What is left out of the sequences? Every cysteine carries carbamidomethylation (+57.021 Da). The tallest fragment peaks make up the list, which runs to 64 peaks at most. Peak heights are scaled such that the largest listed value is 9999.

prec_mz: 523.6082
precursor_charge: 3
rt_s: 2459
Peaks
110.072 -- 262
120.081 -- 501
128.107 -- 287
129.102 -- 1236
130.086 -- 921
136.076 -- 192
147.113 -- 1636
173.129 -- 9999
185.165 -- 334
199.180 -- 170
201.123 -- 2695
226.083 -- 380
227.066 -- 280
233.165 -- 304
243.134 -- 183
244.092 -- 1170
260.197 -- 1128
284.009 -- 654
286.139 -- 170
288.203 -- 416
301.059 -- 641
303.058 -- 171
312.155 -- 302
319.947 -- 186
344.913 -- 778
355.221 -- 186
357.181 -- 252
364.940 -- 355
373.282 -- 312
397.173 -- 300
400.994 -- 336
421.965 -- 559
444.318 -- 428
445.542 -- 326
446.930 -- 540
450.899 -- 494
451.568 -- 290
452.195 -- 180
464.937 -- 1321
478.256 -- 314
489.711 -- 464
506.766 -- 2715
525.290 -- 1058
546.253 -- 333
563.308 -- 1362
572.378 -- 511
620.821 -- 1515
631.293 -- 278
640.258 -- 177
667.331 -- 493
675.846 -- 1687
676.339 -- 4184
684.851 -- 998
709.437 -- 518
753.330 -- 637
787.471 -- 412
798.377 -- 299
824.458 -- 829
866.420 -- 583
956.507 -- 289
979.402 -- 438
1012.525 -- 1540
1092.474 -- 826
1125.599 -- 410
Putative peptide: SLQDIGMDHQALLK
Posterior probability: 0.99
Other candidates: nothing close
Modifications: none | Chemical formula: C67H113N19O22S | Precursor mass error: -0.0 ppm | Cleavages seen: 12 of 13 | Measured neutral mass: 1567.803 Da | Residues whose order the peaks leave open: S1-L2
Fragment ions:
110.072 imm. H
129.102 y1-H2O
130.086 y1-NH3
147.113 y1
173.129 a2
201.123 b2
244.092 int. QD
260.197 y2
286.139 int. DIG
312.155 b3-NH3
355.221 y6++
373.282 y3
444.318 y4
478.256 y8++
506.766 y9++
563.308 y10++
572.378 y5
620.821 y11++
675.846 y12-H2O++
676.339 y12-NH3++
684.851 y12++
709.437 y6
824.458 y7
1012.525 y9
1125.599 y10

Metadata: organism=Homo sapiens. The experiment used HCD for fragmentation.